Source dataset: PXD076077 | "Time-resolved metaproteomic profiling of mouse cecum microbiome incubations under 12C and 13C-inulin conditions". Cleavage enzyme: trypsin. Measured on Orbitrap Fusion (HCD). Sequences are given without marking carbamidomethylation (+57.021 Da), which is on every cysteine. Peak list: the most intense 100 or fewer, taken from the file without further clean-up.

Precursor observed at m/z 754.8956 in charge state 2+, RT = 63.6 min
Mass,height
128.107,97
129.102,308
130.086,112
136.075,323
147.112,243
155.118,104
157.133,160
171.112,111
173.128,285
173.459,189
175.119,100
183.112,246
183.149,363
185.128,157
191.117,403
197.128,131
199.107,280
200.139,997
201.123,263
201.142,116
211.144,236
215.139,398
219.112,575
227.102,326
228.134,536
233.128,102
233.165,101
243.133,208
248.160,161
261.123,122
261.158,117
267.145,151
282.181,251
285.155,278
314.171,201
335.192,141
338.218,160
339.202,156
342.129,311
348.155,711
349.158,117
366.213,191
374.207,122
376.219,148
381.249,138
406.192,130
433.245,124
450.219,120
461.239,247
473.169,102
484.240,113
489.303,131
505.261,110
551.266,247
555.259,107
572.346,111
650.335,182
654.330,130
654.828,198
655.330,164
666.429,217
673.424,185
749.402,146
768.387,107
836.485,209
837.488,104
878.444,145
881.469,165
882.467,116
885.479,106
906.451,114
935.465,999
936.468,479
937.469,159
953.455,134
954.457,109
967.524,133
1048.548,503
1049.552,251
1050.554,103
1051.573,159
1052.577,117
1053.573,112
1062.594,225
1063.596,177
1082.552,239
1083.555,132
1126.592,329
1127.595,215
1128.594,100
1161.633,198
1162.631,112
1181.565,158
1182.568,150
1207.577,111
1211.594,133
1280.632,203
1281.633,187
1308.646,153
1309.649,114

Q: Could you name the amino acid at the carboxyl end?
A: Lysine (K).

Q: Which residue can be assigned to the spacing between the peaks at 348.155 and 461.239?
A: The gap is 113.084, which matches leucine or isoleucine (L/I), residue mass 113.084.

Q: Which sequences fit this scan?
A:
1. FAELLGEVVTDSTK - 99%

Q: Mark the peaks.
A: y9 at 935.465; b3 at 348.155; b2 at 219.112; y10 at 1048.548; y9 isotope at 936.468; a2 at 191.117; y1-18 at 129.102; y10 isotope at 1049.552; b4 at 461.239; y5 at 551.266; y1 at 147.112; internal AEL at 314.171; y11 at 1161.633; y6 at 650.335; y2 at 248.160; y9 2nd isotope at 937.469; y7 at 749.402; y8 at 878.444; y3 at 335.192; a4 at 433.245; y4 at 450.219; b3 isotope at 349.158; y11 isotope at 1162.631; y1-17 at 130.086; y10 2nd isotope at 1050.554
Looks chimeric with: VTPEDMYALIQTK [z=2] - b2 at 201.123; y3 at 376.219; y4 at 489.303; y6 at 673.424; y7 at 836.485; y8 at 967.524; y9 at 1082.552; y10 at 1211.594; y11 at 1308.646